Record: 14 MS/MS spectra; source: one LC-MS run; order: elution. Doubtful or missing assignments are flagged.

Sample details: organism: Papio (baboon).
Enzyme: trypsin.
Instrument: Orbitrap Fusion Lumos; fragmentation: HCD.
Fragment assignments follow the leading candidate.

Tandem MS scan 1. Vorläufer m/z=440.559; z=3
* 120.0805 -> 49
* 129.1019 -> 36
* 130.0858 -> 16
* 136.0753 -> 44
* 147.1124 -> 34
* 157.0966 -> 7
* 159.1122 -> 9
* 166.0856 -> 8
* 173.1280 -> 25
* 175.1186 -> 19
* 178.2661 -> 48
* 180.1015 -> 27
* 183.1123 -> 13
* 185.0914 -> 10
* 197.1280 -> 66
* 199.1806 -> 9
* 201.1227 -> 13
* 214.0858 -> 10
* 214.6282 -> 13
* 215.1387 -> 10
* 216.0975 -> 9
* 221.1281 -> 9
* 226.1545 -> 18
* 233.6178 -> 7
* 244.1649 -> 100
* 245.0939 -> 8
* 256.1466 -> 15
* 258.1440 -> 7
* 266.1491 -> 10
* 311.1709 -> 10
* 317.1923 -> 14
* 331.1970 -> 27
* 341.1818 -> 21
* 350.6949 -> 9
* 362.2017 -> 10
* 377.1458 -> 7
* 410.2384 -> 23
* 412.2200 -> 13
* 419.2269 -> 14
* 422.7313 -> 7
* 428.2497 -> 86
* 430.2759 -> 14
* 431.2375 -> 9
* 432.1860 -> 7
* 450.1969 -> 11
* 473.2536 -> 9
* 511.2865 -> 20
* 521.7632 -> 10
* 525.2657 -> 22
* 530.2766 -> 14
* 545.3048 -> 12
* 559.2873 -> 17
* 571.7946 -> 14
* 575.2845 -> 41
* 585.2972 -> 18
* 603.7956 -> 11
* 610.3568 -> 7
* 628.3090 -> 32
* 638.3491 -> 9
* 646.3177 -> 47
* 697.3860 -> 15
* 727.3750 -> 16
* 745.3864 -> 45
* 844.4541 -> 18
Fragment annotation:
m/z 147.11: y1
m/z 244.16: y2
m/z 331.20: y3
m/z 428.25: y4
m/z 214.63: y4^2
m/z 559.29: y5
m/z 745.39: y7
m/z 844.45: y8
m/z 422.73: y8^2
m/z 473.25: y9^2
m/z 530.28: y10^2
m/z 603.80: y11^2
m/z 575.28: b5
m/z 129.10: y1-18
m/z 130.09: y1-17
m/z 226.15: y2-18
m/z 157.10: y3-18^2
m/z 410.24: y4-18
m/z 727.38: y7-18
m/z 521.76: y10-17^2
m/z 571.79: y11-64^2
m/z 197.13: b2-64
m/z 311.17: b3-64
m/z 412.22: b4-64
m/z 511.29: b5-64
m/z 697.39: b7-64
m/z 419.23: parent-64^3
Candidate sequences:
#1 IM[+15.9949]NTVSVMPSPK (low, 45%)
#2 IMNTVSVM[+15.9949]PSPK (very low, 20%)
#3 IM[+15.9949]NTVVSMPSPK (very low, 10%)
#4 none of these (very low, 25%)

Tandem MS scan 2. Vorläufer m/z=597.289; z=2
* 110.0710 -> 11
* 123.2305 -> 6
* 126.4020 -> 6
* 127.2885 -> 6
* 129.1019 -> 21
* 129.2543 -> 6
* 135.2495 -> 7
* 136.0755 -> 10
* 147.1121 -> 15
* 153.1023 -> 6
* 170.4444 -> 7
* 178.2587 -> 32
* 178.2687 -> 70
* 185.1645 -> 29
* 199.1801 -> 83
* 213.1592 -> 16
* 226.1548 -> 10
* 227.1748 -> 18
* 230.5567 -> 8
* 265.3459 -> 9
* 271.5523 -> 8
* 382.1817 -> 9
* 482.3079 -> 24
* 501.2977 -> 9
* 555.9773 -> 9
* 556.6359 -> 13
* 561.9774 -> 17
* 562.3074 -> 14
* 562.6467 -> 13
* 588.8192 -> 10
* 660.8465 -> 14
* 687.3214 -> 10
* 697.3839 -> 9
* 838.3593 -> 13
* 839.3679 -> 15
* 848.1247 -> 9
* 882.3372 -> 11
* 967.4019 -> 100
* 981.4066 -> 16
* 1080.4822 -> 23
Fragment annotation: -
Candidate sequences: unassigned

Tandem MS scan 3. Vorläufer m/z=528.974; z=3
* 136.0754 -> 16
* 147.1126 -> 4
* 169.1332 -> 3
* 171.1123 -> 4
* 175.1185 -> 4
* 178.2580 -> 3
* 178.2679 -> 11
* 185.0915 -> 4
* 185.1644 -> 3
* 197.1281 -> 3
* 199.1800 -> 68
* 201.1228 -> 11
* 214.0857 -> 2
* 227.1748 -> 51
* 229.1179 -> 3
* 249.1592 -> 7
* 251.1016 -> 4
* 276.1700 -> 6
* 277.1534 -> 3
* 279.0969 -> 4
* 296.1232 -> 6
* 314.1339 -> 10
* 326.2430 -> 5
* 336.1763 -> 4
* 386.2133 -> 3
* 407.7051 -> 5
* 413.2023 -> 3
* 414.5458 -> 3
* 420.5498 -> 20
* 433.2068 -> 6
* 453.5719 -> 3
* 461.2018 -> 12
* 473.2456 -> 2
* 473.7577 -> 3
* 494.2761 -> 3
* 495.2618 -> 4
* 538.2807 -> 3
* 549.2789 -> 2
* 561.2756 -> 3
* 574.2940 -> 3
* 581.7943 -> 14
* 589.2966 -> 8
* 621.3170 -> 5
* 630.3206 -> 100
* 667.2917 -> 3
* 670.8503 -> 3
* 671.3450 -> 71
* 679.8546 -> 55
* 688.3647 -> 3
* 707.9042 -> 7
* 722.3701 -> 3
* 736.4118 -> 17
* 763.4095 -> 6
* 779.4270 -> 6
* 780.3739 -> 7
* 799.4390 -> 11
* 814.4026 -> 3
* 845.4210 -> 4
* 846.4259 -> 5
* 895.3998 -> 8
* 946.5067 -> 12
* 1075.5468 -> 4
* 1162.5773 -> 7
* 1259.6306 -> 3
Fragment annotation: -
Candidate sequences: unidentified

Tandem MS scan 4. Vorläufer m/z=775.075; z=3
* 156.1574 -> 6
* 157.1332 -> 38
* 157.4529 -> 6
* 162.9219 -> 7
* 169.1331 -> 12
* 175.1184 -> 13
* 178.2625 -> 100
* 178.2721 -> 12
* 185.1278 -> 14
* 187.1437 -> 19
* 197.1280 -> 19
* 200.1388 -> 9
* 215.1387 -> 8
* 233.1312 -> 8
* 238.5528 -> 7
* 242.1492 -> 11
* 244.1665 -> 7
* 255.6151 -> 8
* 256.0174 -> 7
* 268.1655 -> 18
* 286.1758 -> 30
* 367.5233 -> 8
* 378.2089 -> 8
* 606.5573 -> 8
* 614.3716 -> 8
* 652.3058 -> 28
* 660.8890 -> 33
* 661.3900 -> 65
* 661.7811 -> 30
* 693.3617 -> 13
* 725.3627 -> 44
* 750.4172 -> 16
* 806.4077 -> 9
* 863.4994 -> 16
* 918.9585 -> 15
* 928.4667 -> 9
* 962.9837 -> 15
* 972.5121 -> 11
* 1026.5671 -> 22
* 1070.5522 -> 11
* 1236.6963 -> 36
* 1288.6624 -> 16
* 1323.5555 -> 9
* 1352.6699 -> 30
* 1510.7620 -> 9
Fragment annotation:
m/z 750.42: y6
m/z 863.50: y7
m/z 1026.57: y8
m/z 1236.70: y10
m/z 1510.76: y12
m/z 806.41: y13^2
m/z 962.98: y16^2
m/z 185.13: b2
m/z 286.18: b3
m/z 918.96: y15-17^2
m/z 268.17: b3-18
m/z 157.13: a2
Candidate sequences:
#1 AITIANQTNC[+57.0215]PLYITK[+57.0215]VMSK (very low, 35%)
#2 none of these (moderate, 65%)

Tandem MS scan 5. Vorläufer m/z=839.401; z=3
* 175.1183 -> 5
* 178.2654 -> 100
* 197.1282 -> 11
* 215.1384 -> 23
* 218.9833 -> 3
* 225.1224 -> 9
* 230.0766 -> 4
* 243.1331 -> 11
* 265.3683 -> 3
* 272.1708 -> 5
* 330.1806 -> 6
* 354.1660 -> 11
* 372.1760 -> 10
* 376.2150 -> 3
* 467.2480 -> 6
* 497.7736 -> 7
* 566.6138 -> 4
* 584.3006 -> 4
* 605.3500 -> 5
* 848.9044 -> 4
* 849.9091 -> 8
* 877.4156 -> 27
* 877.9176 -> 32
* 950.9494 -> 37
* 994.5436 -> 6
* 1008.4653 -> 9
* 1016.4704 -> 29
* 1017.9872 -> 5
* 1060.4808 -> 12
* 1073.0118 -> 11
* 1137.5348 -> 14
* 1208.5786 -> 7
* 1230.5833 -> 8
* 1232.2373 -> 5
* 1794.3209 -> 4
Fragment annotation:
m/z 175.12: y1
m/z 272.17: y2
m/z 994.54: y9
m/z 497.77: y9^2
m/z 848.90: y15^2
m/z 877.42: y16^2
m/z 950.95: y17^2
m/z 1016.47: y18^2
m/z 1073.01: y19^2
m/z 1137.53: y20^2
m/z 243.13: b2
m/z 372.18: b3
m/z 605.35: y5-17
m/z 225.12: b2-18
m/z 354.17: b3-18
m/z 467.25: b4-18
m/z 215.14: a2
m/z 877.92: y16^2 isotope
Candidate sequences:
#1 ELELMFGC[+57.0215]QVE[+14.0157]GDAAETPPRPR (very low, 20%)
#2 ELELMFGC[+57.0215]QVEGD[+14.0157]AAETPPRPR (very low, 20%)
#3 none of these (low, 60%)
The fragments leave the site open.

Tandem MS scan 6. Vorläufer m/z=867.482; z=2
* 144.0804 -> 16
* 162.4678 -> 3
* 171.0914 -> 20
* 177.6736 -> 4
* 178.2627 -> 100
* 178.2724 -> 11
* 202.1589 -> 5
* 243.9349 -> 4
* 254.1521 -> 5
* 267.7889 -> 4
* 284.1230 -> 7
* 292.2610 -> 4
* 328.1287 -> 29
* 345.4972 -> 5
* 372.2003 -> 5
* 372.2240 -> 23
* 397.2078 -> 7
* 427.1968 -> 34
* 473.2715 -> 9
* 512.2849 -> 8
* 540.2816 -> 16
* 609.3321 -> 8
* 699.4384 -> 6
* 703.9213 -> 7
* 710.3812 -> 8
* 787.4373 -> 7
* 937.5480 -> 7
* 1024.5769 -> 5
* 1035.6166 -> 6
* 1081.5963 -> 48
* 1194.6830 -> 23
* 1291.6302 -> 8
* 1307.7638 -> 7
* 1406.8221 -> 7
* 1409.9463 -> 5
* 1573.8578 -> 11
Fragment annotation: -
Candidate sequences: unknown

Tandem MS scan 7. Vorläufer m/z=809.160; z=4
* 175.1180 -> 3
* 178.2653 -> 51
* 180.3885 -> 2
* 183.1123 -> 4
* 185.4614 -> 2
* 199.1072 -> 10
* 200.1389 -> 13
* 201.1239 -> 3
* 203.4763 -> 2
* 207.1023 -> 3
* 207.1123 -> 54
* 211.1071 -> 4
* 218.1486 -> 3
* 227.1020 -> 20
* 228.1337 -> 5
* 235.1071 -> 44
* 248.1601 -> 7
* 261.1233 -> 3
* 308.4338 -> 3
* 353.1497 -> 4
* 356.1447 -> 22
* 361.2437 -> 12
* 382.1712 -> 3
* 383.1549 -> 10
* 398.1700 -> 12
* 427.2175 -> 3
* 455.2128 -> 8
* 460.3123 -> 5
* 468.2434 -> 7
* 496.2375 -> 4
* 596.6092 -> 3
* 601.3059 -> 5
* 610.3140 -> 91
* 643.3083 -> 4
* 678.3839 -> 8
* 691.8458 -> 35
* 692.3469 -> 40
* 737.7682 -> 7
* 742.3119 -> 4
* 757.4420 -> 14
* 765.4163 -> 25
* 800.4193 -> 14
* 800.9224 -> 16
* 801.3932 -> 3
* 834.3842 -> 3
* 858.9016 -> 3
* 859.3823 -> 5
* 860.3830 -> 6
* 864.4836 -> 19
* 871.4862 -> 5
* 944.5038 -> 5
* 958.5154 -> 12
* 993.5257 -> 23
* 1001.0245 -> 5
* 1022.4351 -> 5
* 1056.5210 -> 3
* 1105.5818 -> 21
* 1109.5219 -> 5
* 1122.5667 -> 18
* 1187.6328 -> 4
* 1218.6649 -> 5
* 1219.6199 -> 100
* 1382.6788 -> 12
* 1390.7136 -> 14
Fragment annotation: -
Candidate sequences: none found

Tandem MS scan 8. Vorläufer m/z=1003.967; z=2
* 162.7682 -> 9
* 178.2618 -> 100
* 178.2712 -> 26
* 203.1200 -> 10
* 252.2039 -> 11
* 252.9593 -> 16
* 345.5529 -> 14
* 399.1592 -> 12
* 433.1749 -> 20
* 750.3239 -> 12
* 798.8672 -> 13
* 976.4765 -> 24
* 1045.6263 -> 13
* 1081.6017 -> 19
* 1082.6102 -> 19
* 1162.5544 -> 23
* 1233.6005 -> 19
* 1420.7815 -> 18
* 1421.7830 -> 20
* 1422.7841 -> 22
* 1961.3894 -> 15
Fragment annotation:
m/z 976.48: y8
m/z 1162.55: y9
m/z 1233.60: y10
m/z 433.17: b4
m/z 203.12: a2
Candidate sequences:
#1 MVSDINNAWGC[+57.0215]LEQVE[+14.0157]K (very low, 20%)
#2 MVSDINNAWGC[+57.0215]LE[+14.0157]QVEK (very low, 20%)
#3 none of these (low, 60%)
The fragments leave the site open.

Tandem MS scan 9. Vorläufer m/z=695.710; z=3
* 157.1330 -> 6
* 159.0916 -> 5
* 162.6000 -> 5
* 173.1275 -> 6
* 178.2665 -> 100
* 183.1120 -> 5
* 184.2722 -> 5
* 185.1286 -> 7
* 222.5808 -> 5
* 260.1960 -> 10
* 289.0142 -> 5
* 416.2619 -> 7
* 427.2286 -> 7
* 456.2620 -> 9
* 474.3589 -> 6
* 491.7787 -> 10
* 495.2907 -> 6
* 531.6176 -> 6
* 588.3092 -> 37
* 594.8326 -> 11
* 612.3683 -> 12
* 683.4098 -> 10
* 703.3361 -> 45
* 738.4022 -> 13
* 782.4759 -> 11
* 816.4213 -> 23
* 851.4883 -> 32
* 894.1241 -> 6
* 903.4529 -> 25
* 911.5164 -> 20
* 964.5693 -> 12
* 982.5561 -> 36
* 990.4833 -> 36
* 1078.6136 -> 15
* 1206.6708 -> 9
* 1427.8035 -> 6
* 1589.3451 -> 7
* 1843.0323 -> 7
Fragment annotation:
m/z 416.26: y4
m/z 588.31: y6
m/z 703.34: y7
m/z 816.42: y8
m/z 903.45: y9
m/z 990.48: y10
m/z 185.13: b2
m/z 612.37: b5
m/z 683.41: b6
m/z 782.48: b7
m/z 911.52: b8
m/z 456.26: b8^2
m/z 982.56: b9
m/z 491.78: b9^2
m/z 1078.61: b10-17
m/z 157.13: a2
Candidate sequences:
#1 AIEK[+57.0215]LAVEALSSLDGDLAGR (moderate, 70%)
#2 none of these (very low, 30%)

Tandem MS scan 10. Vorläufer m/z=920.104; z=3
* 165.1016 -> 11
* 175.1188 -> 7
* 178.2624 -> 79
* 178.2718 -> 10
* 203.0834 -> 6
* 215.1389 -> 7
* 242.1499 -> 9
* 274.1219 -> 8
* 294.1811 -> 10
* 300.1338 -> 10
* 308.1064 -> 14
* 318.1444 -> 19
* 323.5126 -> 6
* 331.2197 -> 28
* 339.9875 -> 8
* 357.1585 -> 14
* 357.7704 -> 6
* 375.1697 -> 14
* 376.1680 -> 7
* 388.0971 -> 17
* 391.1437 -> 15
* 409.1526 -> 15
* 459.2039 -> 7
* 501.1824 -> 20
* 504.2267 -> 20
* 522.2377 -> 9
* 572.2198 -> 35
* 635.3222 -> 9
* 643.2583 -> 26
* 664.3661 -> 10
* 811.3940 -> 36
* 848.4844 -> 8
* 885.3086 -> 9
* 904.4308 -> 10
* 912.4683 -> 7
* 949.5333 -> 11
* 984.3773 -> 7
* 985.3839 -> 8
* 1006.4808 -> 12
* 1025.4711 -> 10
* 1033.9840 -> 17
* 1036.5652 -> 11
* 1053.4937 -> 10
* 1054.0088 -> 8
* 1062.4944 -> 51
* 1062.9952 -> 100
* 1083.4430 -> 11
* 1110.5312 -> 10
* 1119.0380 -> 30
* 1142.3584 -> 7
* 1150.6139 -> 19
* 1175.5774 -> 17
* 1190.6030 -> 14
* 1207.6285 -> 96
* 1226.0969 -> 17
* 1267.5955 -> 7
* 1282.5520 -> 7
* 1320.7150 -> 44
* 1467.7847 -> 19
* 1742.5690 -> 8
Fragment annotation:
m/z 175.12: y1
m/z 331.22: y2
m/z 811.39: y13^2
m/z 904.43: y15^2
m/z 1033.98: y18^2
m/z 1062.49: y19^2
m/z 1119.04: y20^2
m/z 1175.58: y21^2
m/z 1226.10: y22^2
m/z 308.11: b2
m/z 409.15: b3
m/z 522.24: b4
m/z 635.32: b5
m/z 1025.47: y18-17^2
m/z 1053.49: y19-18^2
m/z 1110.53: y20-17^2
m/z 391.14: b3-18
m/z 504.23: b4-18
m/z 357.16: int(C[+57.0215]TL-18)
m/z 375.17: int(C[+57.0215]TL)
m/z 1063.00: y19^2 isotope
Candidate sequences:
#1 FC[+57.0215]TLLGGTTADAMC[+57.0215]PILEFE[+14.0157]ADRR (very low, 10%)
#2 FC[+57.0215]TLLGGTTADAMC[+57.0215]PILE[+14.0157]FEADRR (very low, 10%)
#3 FC[+57.0215]TLLGGTTADAMC[+57.0215]PILEFEAD[+14.0157]RR (very low, 10%)
#4 none of these (moderate, 70%)
The fragments leave the site open.

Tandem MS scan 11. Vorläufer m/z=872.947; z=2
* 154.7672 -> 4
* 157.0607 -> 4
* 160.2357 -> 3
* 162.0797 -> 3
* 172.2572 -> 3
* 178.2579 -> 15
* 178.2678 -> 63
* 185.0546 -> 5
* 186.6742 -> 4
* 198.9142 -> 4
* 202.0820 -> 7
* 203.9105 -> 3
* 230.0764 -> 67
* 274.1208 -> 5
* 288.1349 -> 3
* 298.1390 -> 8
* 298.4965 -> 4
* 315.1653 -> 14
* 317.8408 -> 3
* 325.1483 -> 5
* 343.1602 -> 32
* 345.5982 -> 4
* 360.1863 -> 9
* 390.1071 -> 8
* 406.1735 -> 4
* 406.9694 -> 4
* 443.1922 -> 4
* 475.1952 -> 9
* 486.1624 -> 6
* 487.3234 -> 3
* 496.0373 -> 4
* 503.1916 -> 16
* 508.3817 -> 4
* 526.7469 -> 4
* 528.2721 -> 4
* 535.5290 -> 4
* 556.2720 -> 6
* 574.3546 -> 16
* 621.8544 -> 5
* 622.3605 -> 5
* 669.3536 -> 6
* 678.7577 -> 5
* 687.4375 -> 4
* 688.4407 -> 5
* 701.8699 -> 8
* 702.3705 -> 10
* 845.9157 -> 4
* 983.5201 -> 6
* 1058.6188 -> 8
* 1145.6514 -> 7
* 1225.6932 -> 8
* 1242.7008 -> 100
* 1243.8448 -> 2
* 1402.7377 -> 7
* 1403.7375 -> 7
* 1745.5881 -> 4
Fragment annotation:
m/z 487.32: y4
m/z 574.35: y5
m/z 687.44: y6
m/z 1058.62: y10
m/z 1145.65: y11
m/z 1242.70: y12
m/z 621.85: y12^2
m/z 1402.74: y13
m/z 701.87: y13^2
m/z 230.08: b2
m/z 343.16: b3
m/z 503.19: b4
m/z 325.15: b3-18
m/z 486.16: b4-17
m/z 202.08: a2
m/z 315.17: a3
m/z 475.20: a4
m/z 274.12: int(LC[+57.0215])
m/z 556.27: int(PSGSNI)
m/z 622.36: y12^2 isotope
m/z 702.37: y13^2 isotope
m/z 1403.74: y13 isotope
Candidate sequences:
#1 NN[+0.9840]LC[+57.0215]PSGSNIISNLLK (moderate, 80%)
#2 N[+0.9840]NLC[+57.0215]PSGSNIISNLLK (very low, 15%)
The fragments leave the site open.

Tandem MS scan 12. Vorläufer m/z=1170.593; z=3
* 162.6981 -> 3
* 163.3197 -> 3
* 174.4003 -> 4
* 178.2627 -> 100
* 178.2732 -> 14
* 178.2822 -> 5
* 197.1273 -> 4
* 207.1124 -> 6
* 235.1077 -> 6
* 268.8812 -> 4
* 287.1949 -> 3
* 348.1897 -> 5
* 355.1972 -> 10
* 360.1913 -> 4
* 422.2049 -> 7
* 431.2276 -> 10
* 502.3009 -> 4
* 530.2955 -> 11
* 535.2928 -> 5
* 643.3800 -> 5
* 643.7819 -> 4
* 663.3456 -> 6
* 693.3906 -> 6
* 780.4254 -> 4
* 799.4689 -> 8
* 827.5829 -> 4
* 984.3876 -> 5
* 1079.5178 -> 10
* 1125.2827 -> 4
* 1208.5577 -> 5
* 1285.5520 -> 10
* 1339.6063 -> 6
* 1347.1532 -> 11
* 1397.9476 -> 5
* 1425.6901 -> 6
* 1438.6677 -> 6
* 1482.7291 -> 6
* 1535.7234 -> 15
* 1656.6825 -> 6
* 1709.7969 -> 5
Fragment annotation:
m/z 422.20: y3
m/z 535.29: y4
m/z 663.35: y5
m/z 1079.52: y9
m/z 1208.56: y10
m/z 1339.61: y11
m/z 1438.67: y12
m/z 1535.72: y13
m/z 1709.80: y15
m/z 1347.15: y24^2
m/z 235.11: b2
m/z 348.19: b3
m/z 431.23: b4-18
m/z 530.30: b5-18
m/z 643.38: b6-18
m/z 799.47: b8-18
m/z 207.11: a2
m/z 355.20: int(PEK)
m/z 693.39: int(PEKPQI)
Candidate sequences:
#1 AYLTVLGVPEKPQISGFSSPVMEGDLMQLTC[+71.0371]K (low, 40%)
#2 none of these (low, 60%)

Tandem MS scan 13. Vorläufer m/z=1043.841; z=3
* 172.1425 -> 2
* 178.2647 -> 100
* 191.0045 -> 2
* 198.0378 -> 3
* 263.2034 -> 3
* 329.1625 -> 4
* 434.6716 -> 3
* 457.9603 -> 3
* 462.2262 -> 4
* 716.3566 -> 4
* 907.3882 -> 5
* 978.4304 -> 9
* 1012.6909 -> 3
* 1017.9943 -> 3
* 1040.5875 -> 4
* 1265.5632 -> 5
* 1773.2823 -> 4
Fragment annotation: -
Candidate sequences: no confident match

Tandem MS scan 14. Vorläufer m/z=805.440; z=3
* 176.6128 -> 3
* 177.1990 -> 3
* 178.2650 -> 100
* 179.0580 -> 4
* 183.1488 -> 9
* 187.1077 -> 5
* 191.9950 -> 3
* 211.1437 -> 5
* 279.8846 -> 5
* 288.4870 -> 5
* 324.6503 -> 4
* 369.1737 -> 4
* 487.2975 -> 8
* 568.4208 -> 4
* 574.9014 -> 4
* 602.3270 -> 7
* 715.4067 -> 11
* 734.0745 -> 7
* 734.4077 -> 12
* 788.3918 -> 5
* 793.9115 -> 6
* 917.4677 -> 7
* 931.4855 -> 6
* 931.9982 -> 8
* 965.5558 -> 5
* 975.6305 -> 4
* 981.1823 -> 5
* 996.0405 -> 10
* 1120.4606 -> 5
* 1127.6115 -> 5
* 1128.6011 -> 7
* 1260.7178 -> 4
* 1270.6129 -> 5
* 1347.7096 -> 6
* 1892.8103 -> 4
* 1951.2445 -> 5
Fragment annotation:
m/z 487.30: y5
m/z 602.33: y6
m/z 715.41: y7
m/z 965.56: y9
m/z 931.49: y17^2
m/z 734.07: y20^3
m/z 793.91: b14^2
m/z 187.11: a2
m/z 734.41: y20^3 isotope
Candidate sequences:
#1 DVPIKDSTVLSFFHILN[+0.9840]GAALR (high, 90%)